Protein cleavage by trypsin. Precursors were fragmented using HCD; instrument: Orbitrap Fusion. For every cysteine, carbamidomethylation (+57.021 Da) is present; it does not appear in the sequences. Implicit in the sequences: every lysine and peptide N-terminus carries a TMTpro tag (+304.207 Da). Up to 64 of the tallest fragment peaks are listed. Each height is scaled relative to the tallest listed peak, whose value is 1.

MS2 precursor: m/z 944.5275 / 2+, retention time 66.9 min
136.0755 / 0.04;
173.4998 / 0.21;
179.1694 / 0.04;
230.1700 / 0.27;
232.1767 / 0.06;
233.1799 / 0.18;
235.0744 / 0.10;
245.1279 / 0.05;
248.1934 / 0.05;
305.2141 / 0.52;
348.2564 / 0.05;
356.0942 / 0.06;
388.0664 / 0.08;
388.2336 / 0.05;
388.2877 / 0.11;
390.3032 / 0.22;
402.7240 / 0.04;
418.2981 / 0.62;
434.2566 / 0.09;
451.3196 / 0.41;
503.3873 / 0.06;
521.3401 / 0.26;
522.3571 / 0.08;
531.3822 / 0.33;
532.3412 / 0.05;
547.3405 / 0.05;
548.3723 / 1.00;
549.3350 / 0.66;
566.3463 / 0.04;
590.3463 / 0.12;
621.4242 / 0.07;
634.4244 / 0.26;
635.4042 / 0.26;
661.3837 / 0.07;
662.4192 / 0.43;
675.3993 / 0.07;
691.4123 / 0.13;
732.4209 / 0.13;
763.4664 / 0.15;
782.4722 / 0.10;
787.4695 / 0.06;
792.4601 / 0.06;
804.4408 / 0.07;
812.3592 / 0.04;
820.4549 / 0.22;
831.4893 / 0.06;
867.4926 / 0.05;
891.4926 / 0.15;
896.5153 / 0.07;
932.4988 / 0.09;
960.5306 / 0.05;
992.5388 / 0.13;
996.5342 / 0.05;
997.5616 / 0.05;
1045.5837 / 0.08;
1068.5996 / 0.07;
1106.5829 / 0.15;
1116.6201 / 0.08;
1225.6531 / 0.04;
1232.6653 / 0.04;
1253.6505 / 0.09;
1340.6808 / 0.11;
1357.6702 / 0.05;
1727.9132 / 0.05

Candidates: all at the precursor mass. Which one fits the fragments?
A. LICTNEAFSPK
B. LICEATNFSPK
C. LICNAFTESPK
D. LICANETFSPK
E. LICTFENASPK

LICEATNFSPK, option B. In terms of matched b and y ions, the counts are 12 for A, 17 for B, 9 for C, 11 for D and 10 for E.

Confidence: firm, 99%
Fragment matches: {"y2": 548.3723, "b1": 418.2981, "intact tag": 305.2141, "y1": 451.3196, "b2": 531.3822, "y3": 635.4042, "a1": 390.3032, "b4": 820.4549, "b5": 891.4926, "b7": 1106.5829, "b6": 992.5388, "b3": 691.4123, "b9": 1340.6808, "y4": 782.4722, "b8": 1253.6505, "y5": 896.5153, "y7": 1068.5996, "a2": 503.3873, "a4": 792.4601, "y6": 997.5616, "y9": 1357.6702, "a8": 1225.6531}